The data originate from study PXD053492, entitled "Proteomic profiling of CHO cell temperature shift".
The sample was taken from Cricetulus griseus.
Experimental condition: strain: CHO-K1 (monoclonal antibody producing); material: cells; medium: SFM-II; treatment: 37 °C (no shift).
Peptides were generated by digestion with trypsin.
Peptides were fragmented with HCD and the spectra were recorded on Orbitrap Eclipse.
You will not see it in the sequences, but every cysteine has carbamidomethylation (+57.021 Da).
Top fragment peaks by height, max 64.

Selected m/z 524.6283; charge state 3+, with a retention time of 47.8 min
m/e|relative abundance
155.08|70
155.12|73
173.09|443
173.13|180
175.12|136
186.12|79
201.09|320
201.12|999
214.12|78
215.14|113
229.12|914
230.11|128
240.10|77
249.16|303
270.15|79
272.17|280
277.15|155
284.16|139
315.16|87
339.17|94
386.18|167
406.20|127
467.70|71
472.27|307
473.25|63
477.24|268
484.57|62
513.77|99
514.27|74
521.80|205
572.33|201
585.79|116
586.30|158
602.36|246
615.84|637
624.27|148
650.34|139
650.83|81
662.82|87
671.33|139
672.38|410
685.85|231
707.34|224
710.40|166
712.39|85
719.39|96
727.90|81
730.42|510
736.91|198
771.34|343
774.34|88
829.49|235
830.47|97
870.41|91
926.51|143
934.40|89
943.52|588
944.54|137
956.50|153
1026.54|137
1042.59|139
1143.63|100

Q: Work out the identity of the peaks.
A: 175.12 [y1] | 186.12 [internal VN-CO] | 201.12 [a2] | 214.12 [internal VN] | 229.12 [b2] | 230.11 [internal QT] | 272.17 [y2] | 315.16 [internal TVN] | 472.27 [y8++] | 521.80 [y9++] | 572.33 [y10++] | 602.36 [y5] | 615.84 [y11++] | 672.38 [y12++] | 727.90 [y13-H2O++] | 730.42 [y6] | 736.91 [y13++] | 829.49 [y7] | 926.51 [y8-NH3] | 943.52 [y8] | 1042.59 [y9] | 1143.63 [y10]

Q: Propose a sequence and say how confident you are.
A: VELSTVNVQTTKPR
Chance of being right: 99%
Lower-ranked matches: none in contention

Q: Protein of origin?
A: Small ribosomal subunit protein mS31 (Mrps31, A0A061IIF5), residues 99 to 112 (other genes whose proteins hold it: 1).

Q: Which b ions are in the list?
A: b2.

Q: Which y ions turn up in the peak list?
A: y1, y2, y5, y6, y7, y8, y9, y10, y11, y12 and y13.